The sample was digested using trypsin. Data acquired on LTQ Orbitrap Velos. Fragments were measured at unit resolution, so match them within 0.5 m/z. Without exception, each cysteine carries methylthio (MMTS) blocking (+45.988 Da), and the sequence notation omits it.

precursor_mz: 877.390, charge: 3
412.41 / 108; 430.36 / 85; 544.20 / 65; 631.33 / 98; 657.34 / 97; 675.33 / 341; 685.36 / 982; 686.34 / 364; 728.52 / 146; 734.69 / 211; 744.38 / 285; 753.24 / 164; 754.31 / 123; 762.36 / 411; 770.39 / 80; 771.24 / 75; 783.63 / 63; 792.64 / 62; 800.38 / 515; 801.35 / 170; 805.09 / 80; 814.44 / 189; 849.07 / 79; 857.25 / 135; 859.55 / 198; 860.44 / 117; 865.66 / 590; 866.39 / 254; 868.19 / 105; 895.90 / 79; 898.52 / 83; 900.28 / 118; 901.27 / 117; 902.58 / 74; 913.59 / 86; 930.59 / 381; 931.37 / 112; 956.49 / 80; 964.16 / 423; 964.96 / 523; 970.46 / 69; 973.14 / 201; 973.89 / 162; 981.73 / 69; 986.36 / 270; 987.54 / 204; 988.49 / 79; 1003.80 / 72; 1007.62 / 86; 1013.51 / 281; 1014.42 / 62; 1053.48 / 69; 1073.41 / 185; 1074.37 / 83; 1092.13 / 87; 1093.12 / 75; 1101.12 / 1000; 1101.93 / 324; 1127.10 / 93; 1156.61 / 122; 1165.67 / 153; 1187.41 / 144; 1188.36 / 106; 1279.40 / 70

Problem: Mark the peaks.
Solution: {"y17++": 1101.12, "y5": 685.36, "y6": 800.38, "y14++": 930.59, "y5 M+1": 686.34, "y7": 986.36, "y17+++": 734.69, "y7 M+1": 987.54, "y8": 1073.41, "y6 M+1": 801.35, "b7-H2O": 753.24, "y18++": 1165.67, "y9": 1187.41, "y13++": 857.25, "y18-H2O++": 1156.61, "b8-H2O": 900.28, "y9 M+1": 1188.36, "y17-H2O++": 1092.13, "y8 M+1": 1074.37, "b13-H2O++": 770.39, "b11-NH3": 1279.40, "y12++": 792.64}

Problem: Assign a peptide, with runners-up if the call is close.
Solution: QGDEPEDFKSYFNSWDPNLWR (very high)

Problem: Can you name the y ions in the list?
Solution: y5, y6, y7, y8, y9, y12, y13, y14, y17 and y18.

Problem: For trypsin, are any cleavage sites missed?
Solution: Cleavage was missed after K9, for a total of 1.

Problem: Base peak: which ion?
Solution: The signal at m/z 1101.12 corresponds to y17++, namely the last 17 residues (PEDFKSYFNSWDPNLWR), charge 2+.